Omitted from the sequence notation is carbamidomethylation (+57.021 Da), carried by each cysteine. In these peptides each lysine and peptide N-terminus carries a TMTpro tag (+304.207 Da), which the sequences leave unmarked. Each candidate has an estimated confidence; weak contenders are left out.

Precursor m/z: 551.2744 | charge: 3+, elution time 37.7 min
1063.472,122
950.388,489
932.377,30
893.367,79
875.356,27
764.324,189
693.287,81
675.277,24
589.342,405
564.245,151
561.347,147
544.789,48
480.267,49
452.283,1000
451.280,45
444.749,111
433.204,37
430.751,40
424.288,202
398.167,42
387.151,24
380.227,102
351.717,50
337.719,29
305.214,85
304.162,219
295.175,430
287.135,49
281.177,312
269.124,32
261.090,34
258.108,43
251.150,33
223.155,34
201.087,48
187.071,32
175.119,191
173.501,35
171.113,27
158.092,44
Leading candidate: FHLGEAEMEER, very strong
Modified residues: only the fixed ones | Formula: C65[13C]7H111N17[15N]2O23S | Error: +1.0 ppm | Explained intensity: 90% | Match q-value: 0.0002
Fragment matches: 158.092 y(1)-NH3; 171.113 int. LG; 175.119 y(1); 187.071 int. GE; 201.087 int. EA; 223.155 int. HL-CO; 251.150 int. HL; 258.108 int. GEA; 261.090 int. EM; 287.135 y(2)-NH3; 295.175 b(2)^2+; 304.162 y(2); 305.214 whole tag; 351.717 b(3)^2+; 380.227 b(4)^2+; 387.151 int. GEAE; 424.288 a(1); 433.204 y(3); 444.749 b(5)^2+; 452.283 b(1); 480.267 b(6)^2+; 544.789 b(7)^2+; 561.347 a(2); 564.245 y(4); 589.342 b(2); 675.277 y(5)-H2O; 693.287 y(5); 764.324 y(6); 875.356 y(7)-H2O; 893.367 y(7); 932.377 y(8)-H2O; 950.388 y(8); 1063.472 y(9)

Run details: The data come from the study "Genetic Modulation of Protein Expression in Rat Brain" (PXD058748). The origin of the sample is Rattus norvegicus. Experimental condition: material: whole brain. Protein cleavage by trypsin. Measured on Orbitrap Fusion (HCD).